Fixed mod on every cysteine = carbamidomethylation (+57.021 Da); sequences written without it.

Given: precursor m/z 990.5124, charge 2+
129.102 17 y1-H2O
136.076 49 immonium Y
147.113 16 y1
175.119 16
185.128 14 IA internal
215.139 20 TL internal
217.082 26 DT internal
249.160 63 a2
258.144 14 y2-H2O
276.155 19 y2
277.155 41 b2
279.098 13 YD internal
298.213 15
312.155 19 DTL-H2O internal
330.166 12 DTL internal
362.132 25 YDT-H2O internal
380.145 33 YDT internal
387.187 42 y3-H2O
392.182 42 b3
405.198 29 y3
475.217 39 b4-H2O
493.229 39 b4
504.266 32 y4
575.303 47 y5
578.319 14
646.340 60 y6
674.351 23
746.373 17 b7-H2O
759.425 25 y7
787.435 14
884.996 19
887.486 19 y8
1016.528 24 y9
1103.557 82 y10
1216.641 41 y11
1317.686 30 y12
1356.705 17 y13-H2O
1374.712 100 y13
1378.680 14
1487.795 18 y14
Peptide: IYDTLGTLSEQIAAVQ(deam)EK 99%
Error: +0.2 ppm
Matched intensity: 90%
Cleavages seen: 16 of 17
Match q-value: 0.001
Taxon: Fervidobacterium pennivorans
Observed mass: 1979.010 Da
Stretches of unproven order: I1-Y2

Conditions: The sample was sourced from Fervidobacterium pennivorans DSM 9078. Sample details: strain: DSM 9078; genome: CP003260. The protease here was trypsin. Instrument used: Orbitrap Exploris 480.